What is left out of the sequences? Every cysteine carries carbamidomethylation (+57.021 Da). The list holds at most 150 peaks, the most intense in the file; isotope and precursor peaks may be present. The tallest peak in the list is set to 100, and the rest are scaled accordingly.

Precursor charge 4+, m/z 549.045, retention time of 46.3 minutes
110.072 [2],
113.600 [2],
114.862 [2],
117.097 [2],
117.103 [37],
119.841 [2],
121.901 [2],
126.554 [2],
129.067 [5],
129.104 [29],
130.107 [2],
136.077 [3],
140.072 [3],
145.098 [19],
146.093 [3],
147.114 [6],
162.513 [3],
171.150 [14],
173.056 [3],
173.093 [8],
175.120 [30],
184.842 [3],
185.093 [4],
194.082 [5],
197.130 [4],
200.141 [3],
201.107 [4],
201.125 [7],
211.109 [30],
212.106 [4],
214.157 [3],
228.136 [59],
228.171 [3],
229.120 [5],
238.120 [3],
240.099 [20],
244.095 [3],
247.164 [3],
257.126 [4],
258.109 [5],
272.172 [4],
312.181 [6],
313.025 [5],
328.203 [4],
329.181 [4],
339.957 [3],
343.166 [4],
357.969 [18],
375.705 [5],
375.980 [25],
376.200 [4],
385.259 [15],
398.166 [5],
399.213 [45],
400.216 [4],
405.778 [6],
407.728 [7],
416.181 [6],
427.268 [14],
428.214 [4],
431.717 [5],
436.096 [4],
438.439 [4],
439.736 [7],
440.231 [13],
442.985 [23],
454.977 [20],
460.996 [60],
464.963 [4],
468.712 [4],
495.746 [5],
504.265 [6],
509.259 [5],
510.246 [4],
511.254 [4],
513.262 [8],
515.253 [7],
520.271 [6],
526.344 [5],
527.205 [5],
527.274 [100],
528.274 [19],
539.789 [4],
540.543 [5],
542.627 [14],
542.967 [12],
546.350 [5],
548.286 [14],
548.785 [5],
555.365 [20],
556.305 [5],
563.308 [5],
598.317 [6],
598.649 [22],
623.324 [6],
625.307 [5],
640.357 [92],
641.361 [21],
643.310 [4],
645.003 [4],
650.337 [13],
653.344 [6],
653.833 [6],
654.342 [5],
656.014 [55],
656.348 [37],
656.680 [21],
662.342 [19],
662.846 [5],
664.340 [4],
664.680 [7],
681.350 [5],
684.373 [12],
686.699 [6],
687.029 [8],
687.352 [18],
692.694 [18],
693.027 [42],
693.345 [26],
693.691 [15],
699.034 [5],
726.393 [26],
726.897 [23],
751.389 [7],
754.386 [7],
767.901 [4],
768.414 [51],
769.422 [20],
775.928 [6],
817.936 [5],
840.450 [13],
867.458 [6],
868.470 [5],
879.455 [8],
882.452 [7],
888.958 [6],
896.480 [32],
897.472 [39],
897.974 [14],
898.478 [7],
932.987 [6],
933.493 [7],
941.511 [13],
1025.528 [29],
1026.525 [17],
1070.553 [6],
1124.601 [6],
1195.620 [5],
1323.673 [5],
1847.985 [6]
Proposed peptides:
1. VQTANEVKQAVEQQIQSHR (firm, 99%)
Modifications: none | Molecular formula: C91H153N31O32 | Backbone bonds with an ion: 17 of 18 | From protein: Kinesin-1 heavy chain (KIF5B, P33176) | Protein positions: 691-709 | Neutral mass: 2192.151 Da
Fragment assignments: 110.07 imm. H, 145.10 internal TA-CO, 173.09 internal TA, 175.12 y1, 200.14 a2, 201.13 internal EV-CO, 211.11 b2-NH3, 228.14 b2, 228.17 internal VK, 229.12 internal EV, 240.10 internal EQ-H2O, 244.10 internal NE, 257.13 internal QQ, 258.11 internal EQ, 312.18 y2, 329.18 b3, 343.17 internal NEV, 375.71 y6-H2O^2, 376.20 y6-NH3^2, 399.21 y3, 400.22 y3 13C, 416.18 internal TANE, 427.27 internal VKQA, 428.21 internal QAVE, 439.74 y7-H2O^2, 440.23 y7-NH3^2, 504.27 y8-H2O^2, 509.26 y4-H2O, 510.25 y4-NH3, 513.26 y8^2, 527.27 y4, 528.27 y4 13C, 598.32 y10^2, 598.65 y15^3, 623.32 y5-NH3, 640.36 y5, 641.36 y5 13C, 643.31 b6, 653.34 y11-H2O^2, 653.83 y11-NH3^2, 656.01 y17^3, 656.35 y17^3 13C, 656.68 y17^3 13C2, 662.34 y11^2, 662.85 y11^2 13C, 726.39 y12^2, 726.90 y12^2 13C, 751.39 y6-NH3, 768.41 y6, 769.42 y6 13C, 775.93 y13^2, 840.45 y14^2, 879.46 y7-NH3, 888.96 b16-H2O^2, 896.48 y7, 897.47 y15^2, 897.97 y15^2 13C, 898.48 y15^2 13C2, 932.99 y16^2, 933.49 y16^2 13C, 1025.53 y8, 1026.53 y8 13C, 1124.60 y9, 1195.62 y10, 1323.67 y11

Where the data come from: This one is from Homo sapiens. Enzyme: trypsin. Spectra were acquired by HCD fragmentation.